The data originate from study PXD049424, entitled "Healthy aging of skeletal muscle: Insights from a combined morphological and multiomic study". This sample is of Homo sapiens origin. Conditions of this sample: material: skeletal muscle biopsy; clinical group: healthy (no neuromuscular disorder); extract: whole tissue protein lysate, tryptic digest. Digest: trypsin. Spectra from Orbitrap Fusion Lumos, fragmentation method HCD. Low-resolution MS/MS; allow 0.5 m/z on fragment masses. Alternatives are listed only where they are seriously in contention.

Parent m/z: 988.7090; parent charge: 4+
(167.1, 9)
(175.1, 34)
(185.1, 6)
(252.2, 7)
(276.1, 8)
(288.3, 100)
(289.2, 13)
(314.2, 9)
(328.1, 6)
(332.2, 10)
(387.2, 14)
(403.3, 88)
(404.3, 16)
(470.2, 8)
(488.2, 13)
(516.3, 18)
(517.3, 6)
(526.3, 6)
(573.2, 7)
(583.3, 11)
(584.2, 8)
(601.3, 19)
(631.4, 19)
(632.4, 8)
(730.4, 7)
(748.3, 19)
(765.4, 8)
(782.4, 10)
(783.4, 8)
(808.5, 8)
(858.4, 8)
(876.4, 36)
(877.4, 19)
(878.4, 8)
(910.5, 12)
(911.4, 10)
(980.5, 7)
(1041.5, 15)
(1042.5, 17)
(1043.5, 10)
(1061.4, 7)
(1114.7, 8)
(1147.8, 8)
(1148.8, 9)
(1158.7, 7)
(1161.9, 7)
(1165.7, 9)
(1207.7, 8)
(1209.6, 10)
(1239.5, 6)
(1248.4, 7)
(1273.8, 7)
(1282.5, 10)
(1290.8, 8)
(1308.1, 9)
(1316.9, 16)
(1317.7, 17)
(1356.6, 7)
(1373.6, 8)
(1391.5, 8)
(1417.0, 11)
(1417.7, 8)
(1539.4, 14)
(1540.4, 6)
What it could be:
  C[Carbamidomethyl]PETLFQPSFIGMESAGIHETTYNSIMKC[Trioxidation]DIDIR (low)
Peaks accounted for: y(2) (288.3); y(3) (403.3); b(7) (876.4); y(1) (175.1); b(5) (601.3); b(7) 13C (877.4); b(6) (748.3); y(5) (631.4); y(4) (516.3); b(9)-H2O (1042.5); y(23)^2 (1316.9); y(3) 13C (404.3); y(8) (1041.5); b(3) (387.2); b(4) (488.2); y(7) (910.5); b(5)-H2O (583.3); y(6) (782.4); y(5) 13C (632.4); y(6)-NH3 (765.4); b(4)-H2O (470.2); b(10) (1207.7); y(24)^2 (1373.6); b(7)-H2O (858.4); y(19)^2 (1114.7); b(6)-H2O (730.4); a(5) (573.2); y(4) 13C (517.3)